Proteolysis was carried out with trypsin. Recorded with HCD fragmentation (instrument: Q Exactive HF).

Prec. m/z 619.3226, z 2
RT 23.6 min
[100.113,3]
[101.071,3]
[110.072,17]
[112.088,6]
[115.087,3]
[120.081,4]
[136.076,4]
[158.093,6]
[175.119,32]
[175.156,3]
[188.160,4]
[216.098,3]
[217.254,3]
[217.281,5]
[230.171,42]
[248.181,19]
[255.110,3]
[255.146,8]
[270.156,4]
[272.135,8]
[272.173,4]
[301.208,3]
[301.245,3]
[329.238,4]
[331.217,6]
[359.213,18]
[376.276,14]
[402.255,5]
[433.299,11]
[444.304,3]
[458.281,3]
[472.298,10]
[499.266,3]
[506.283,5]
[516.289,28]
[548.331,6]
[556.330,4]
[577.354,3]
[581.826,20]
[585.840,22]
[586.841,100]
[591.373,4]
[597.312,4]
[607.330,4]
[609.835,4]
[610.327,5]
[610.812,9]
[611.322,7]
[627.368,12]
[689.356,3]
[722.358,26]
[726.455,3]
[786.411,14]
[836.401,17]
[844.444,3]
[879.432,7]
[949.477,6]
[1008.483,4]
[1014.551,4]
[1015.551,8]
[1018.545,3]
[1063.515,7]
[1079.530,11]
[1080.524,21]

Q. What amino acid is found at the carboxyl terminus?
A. Arginine, symbol R.

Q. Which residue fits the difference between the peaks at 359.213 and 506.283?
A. gap=147.070; residue=phenylalanine (F); residue mass=147.068

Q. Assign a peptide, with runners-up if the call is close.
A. (tmt)-EFTDNINR (0.99)

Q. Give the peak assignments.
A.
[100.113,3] ?
[101.071,3] ?
[110.072,17] ?
[112.088,6] immonium R-NH3
[115.087,3] ?
[120.081,4] immonium F
[136.076,4] ?
[158.093,6] y1-NH3
[175.119,32] y1
[175.156,3] ?
[188.160,4] ?
[216.098,3] ?
[217.254,3] ?
[217.281,5] ?
[230.171,42] intact tag
[248.181,19] ?
[255.110,3] ?
[255.146,8] ?
[270.156,4] ?
[272.135,8] y2-NH3
[272.173,4] ?
[301.208,3] ?
[301.245,3] ?
[329.238,4] ?
[331.217,6] a1
[359.213,18] b1
[376.276,14] ?
[402.255,5] ?
[433.299,11] ?
[444.304,3] ?
[458.281,3] ?
[472.298,10] ?
[499.266,3] y4-NH3
[506.283,5] b2
[516.289,28] y4
[548.331,6] ?
[556.330,4] ?
[577.354,3] ?
[581.826,20] ?
[585.840,22] ?
[586.841,100] ?
[591.373,4] ?
[597.312,4] ?
[607.330,4] b3
[609.835,4] ?
[610.327,5] ?
[610.812,9] precursor-NH3²⁺
[611.322,7] ?
[627.368,12] ?
[689.356,3] ?
[722.358,26] b4
[726.455,3] ?
[786.411,14] ?
[836.401,17] b5
[844.444,3] ?
[879.432,7] y7
[949.477,6] b6
[1008.483,4] ?
[1014.551,4] ?
[1015.551,8] ?
[1018.545,3] ?
[1063.515,7] ?
[1079.530,11] ?
[1080.524,21] ?

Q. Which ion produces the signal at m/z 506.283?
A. m/z 506.283, ion b2, the first 2 residues (EF), charge 1+.

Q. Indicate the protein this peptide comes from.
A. Iron-sulfur cluster co-chaperone protein HscB (Hscb, D3ZME7), residues 193 to 200.

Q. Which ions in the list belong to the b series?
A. b1, b2, b3, b4, b5 and b6.